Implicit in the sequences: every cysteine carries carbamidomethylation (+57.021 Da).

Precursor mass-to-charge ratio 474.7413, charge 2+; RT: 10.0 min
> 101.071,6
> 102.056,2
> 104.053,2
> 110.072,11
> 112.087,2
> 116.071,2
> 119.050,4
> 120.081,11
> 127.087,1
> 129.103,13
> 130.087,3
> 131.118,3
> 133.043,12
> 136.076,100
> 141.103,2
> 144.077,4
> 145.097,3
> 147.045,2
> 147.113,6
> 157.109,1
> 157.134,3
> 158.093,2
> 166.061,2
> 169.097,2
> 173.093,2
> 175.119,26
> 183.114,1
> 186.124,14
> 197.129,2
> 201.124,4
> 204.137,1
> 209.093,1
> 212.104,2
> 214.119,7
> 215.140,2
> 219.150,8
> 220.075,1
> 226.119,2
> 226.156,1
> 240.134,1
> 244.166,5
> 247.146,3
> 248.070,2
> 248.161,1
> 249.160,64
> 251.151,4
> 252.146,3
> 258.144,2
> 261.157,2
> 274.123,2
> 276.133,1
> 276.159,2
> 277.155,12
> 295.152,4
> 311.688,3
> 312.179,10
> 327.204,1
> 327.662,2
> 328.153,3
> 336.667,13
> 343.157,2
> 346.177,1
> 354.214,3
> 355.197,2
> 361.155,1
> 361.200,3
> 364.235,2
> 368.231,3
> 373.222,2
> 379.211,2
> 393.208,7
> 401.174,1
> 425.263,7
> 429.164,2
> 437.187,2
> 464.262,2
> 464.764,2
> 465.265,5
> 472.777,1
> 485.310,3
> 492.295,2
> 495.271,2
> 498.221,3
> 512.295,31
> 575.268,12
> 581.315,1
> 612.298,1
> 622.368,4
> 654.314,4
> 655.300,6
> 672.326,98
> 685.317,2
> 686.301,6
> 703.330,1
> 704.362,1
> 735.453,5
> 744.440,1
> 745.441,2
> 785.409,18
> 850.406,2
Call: YLCSIHR (99%)
PTMs: only the fixed ones | Formula: C41H65N13O11S | Theoretical neutral mass: 947.4647 Da | Error: +3.5 ppm | Explained intensity: 67% | Protein's organism: Plasmodium falciparum | Observed mass: 947.468 Da | Order taken from the database: none
Explained peaks: Imm-H = 110.072, Imm-R-NH3 = 112.087, Imm-C(cam) = 133.043, Imm-Y = 136.076, y1-H2O = 157.109, y1-NH3 = 158.093, y1 = 175.119, internal SI-H2O = 183.114, internal SI = 201.124, internal CS-CO = 220.075, internal CS = 248.070, a2 = 249.160, internal IH = 251.151, internal LC = 274.123, b2 = 277.155, y2-NH3 = 295.152, y2 = 312.179, y5-H2O(2+) = 327.662, y5-NH3(2+) = 328.153, y5(2+) = 336.667, internal LCS = 361.155, y6(2+) = 393.208, y3 = 425.263, b3 = 437.187, y4-NH3 = 495.271, y4 = 512.295, y5-H2O = 654.314, y5-NH3 = 655.300, y5 = 672.326, y6 = 785.409

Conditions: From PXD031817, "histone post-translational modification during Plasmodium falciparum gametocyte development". The biological source of the sample is Plasmodium falciparum 3D7. Sample details: strain: 3D7; material: gametocytes; extract: acid-extracted histones, in-gel digest. Proteins were subjected to digestion with trypsin. Mass spectrometer used: Q Exactive Plus.